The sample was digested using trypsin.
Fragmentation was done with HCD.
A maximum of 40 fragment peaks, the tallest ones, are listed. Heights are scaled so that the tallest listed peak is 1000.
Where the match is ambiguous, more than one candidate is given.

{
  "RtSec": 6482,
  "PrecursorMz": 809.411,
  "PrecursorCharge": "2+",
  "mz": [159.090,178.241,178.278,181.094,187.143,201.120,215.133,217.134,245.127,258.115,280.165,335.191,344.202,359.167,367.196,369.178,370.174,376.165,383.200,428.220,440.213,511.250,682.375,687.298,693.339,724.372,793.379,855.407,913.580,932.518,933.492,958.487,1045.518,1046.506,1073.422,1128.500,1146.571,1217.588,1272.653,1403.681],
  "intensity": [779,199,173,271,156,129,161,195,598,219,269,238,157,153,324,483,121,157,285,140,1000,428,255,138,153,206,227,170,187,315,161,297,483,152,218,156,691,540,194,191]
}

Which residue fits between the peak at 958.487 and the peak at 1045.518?
The separation is 87.031, consistent with serine (S) at residue mass 87.032.

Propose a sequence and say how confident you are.
LTWATSFESFLSTK
Certainty: very high

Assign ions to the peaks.
immonium W at 159.090, a2 at 187.143, y3 at 335.191, y6 at 682.375, y12-H2O^2 at 693.339, y8 at 958.487, y9 at 1045.518, y10 at 1146.571, y12 at 1403.681